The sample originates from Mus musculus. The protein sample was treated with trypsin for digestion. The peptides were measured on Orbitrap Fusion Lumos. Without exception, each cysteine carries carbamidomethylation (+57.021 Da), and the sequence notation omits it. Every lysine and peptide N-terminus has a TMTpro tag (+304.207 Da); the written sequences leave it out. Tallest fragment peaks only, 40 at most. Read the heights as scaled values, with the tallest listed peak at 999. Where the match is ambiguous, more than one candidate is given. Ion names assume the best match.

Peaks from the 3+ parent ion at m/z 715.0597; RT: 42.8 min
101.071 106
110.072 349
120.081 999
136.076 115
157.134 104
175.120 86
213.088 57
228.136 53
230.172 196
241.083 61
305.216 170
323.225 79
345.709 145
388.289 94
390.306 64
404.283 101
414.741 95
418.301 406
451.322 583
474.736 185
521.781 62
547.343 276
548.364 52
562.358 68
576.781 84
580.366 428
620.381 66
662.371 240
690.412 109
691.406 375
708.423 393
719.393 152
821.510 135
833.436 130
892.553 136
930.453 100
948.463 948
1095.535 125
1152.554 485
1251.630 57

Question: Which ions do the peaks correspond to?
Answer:
y1 451.322
y2 580.366
y3 708.423
y4 821.510
y5 892.553
b1 418.301
b2 547.343
b3 662.371
b4 719.393
b5 833.436
b6 948.463
b7 1095.535
b8 1152.554
b9 1251.630
y2-H2O 562.358
y3-H2O 690.412
y3-H2O^2+ 345.709
b6-H2O 930.453
a1 390.306
int GVA 228.136
imm(Q) 101.071
imm(F) 120.081
intact tag 305.216

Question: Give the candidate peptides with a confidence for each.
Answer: IEDGNDFGVAIQEK
ID confidence: 0.99
Runners-up: none close

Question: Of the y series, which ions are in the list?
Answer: y1, y2, y3, y4 and y5.

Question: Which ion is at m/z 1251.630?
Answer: m/z 1251.630 is b9: the first 9 residues (IEDGNDFGV), charge 1+.